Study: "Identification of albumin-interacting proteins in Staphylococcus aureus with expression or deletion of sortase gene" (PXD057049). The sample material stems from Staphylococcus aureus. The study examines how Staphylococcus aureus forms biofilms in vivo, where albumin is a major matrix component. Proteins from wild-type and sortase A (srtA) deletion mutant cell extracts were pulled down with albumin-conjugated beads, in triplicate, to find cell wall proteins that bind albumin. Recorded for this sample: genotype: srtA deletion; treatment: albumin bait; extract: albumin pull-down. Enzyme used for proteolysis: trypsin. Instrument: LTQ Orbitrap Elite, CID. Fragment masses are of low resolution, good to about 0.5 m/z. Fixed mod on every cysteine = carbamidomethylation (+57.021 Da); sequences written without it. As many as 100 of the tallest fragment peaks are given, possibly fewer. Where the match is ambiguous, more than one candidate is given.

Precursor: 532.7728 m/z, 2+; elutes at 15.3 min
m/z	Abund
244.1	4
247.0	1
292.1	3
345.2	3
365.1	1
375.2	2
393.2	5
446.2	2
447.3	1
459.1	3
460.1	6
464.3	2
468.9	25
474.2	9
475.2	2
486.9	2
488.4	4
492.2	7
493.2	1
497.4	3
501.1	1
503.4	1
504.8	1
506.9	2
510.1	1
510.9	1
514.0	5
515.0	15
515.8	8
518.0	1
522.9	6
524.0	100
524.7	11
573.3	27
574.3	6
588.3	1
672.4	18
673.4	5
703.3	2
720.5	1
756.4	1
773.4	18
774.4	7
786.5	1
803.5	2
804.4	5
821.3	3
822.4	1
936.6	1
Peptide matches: {"AGYTVNNTPK": "99%"}
Mods: none
Elemental formula: C46H73N13O16
Calculated mass: 1063.5298 Da
Explained intensity: 76%
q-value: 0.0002
Source protein: Staphylococcal secretory antigen ssaA2 (ssaA2, Q99RX4)
Order not fixed by the main ion series: P9-K10
Peaks accounted for: 244.1 (y2); 292.1 (b3); 345.2 (y3); 375.2 (b4-H2O); 393.2 (b4); 459.1 (y4); 464.3 (a5); 468.9 (y8^2+); 474.2 (b5-H2O); 475.2 (b5-H2O M+1); 492.2 (b5); 493.2 (b5 M+1); 497.4 (y9^2+); 524.0 (precursor-H2O^2+); 573.3 (y5); 574.3 (y5 M+1); 672.4 (y6); 673.4 (y6 M+1); 773.4 (y7); 774.4 (y7 M+1); 804.4 (b8-NH3); 821.3 (b8); 822.4 (b8 M+1)